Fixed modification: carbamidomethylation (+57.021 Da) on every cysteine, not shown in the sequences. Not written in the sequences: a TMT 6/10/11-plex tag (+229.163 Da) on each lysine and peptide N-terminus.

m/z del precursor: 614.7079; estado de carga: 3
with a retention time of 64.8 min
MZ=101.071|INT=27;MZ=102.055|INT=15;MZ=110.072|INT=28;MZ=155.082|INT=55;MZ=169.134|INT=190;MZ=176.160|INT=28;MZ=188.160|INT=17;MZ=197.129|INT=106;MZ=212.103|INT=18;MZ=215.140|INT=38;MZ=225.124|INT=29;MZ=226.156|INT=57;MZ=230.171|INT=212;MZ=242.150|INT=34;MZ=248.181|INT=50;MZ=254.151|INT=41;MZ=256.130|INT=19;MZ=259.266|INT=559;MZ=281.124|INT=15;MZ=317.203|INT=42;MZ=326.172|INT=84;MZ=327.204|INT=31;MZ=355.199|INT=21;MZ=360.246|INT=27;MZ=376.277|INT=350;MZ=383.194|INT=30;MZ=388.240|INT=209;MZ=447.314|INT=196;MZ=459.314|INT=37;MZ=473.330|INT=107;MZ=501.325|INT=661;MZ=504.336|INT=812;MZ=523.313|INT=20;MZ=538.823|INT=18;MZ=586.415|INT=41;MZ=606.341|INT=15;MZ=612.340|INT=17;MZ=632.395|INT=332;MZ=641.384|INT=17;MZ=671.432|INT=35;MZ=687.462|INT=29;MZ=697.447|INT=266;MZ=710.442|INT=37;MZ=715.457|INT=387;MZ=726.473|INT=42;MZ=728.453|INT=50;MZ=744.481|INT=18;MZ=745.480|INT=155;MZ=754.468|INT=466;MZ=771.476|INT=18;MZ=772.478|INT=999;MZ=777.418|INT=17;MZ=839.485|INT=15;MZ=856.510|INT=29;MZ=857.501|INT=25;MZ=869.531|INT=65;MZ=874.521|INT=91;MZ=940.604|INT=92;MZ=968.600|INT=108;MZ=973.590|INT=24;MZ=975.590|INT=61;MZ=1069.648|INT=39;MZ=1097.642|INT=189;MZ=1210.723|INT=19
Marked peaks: 376.277 y1, 447.314 y2, 504.336 y3, 632.395 y4, 745.480 y5, 874.521 y6, 973.590 y7, 317.203 b1, 388.240 b2, 501.325 b3, 715.457 b5, 772.478 b6, 869.531 b7, 968.600 b8, 1097.642 b9, 1210.723 b10, 728.453 y5-NH3, 856.510 y6-H2O, 857.501 y6-NH3, 606.341 y10-NH3^2, 697.447 b5-H2O, 754.468 b6-H2O, 360.246 a2, 473.330 a3, 687.462 a5, 744.481 a6, 940.604 a8, 1069.648 a9, 155.082 GP internal, 169.134 PV-CO internal, 197.129 PV internal, 215.140 IT internal, 242.150 LQ internal, 254.151 GPV internal, 256.130 TGP internal, 326.172 PVE internal, 355.199 TGPV internal, 383.194 GPVE internal, 101.071 imm. Q, 102.055 imm. E, 230.171 tag ion
Matches:
#1 SAIITGPVELQGAK | 0.99
Chemical formula: C77[13C]8H146N18[15N]2O24; Monoisotopic mass: 1841.1028 Da; Mass error: -0.5 ppm; Share of listed intensity explained: 85%; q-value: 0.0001

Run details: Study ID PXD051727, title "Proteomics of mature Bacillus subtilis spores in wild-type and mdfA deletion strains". Sample species: Bacillus subtilis PY79. The sample: strain: PY79; material: mature spores; extract: high pH reversed-phase peptide fraction; fraction: 5. The sample was digested using trypsin. Recorded on Orbitrap Fusion.